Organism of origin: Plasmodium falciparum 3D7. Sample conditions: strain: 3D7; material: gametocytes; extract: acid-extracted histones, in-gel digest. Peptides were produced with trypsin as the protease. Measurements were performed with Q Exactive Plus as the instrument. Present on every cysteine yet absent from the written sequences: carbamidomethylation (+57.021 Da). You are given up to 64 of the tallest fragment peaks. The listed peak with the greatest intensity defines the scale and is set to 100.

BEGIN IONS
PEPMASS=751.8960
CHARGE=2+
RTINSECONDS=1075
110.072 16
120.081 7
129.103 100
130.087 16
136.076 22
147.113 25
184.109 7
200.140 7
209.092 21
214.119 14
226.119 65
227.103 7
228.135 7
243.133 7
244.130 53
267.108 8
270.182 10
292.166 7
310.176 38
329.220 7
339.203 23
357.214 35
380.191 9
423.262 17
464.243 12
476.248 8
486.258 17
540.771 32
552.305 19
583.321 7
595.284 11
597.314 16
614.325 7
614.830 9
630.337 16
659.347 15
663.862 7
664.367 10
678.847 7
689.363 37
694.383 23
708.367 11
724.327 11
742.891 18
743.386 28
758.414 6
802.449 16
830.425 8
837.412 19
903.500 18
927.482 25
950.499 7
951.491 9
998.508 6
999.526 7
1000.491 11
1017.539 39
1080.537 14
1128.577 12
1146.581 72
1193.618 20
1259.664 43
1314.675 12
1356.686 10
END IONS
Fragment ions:
129.103,y1-H2O
1146.581,y9
226.119,b2-H2O
244.130,b2
1259.664,y10
1017.539,y8
310.176,y2
689.363,y5
357.214,b3
540.771,b9^2
743.386,p-NH3^2
147.113,y1
694.383,y11^2
339.203,b3-H2O
136.076,immonium Y
1193.618,b10
552.305,y4
903.500,y7
742.891,p-H2O^2
423.262,y3
486.258,b4
597.314,b10^2
802.449,y6
130.087,y1-NH3
630.337,y10^2
110.072,immonium H
1080.537,b9
1128.577,y9-H2O
1356.686,b11
380.191,int IHE
951.491,b8
476.248,b8^2
267.108,int HE
678.847,b11^2
227.103,b2-NH3
329.220,a3
292.166,y2-H2O
243.133,int IE
999.526,y8-H2O
Proposed peptide: DKIENTIHELYK
How sure: 0.99
Alternatives: none found
Mods: none
Molecular formula: C67H107N17O22
Monoisotopic mass: 1501.7777 Da
Bond coverage: 11 of 11
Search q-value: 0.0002
Source protein: Osmiophilic body protein G377 (PF3D7_1250100, Q8I4T3)
Species: Plasmodium falciparum
Observed mass: 1501.777 Da
Order not fixed by the main ion series: none